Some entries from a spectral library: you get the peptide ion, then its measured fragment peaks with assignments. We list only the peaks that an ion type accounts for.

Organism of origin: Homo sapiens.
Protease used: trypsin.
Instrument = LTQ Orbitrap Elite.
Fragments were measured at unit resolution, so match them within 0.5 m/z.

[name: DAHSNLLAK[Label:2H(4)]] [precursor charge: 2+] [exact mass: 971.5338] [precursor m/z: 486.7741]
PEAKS
peak 222.14 I=3 [y2]
peak 306.13 I=4 [b3-H2O]
peak 324.18 I=7 [b3]
peak 335.35 I=3 [y3]
peak 384.89 I=18 [y7-H2O²⁺]
peak 393.17 I=6 [b4-H2O]
peak 393.91 I=71 [y7²⁺]
peak 429.30 I=17 [y8²⁺]
peak 477.65 I=100 [precursor-H2O²⁺]
peak 638.34 I=8 [b6]
peak 649.52 I=21 [y6]
peak 650.49 I=5 [y6+i]
peak 751.46 I=6 [b7]
peak 752.44 I=2 [b7+i]
peak 786.63 I=3 [y7]
peak 822.49 I=7 [b8]
peak 823.48 I=3 [b8+i]
END
Probability: 99%

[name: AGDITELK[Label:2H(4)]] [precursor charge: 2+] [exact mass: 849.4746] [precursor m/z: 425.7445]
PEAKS
peak 129.12 I=2 [b2]
peak 151.02 I=3 [y1]
peak 244.05 I=6 [b3]
peak 264.20 I=5 [y2]
peak 329.13 I=8 [a4]
peak 393.36 I=15 [y3]
peak 416.41 I=100 [precursor-H2O²⁺]
peak 494.29 I=19 [y4]
peak 587.34 I=7 [b6]
peak 607.37 I=12 [y5]
peak 722.39 I=11 [y6]
peak 779.47 I=5 [y7]
END
Probability: 99%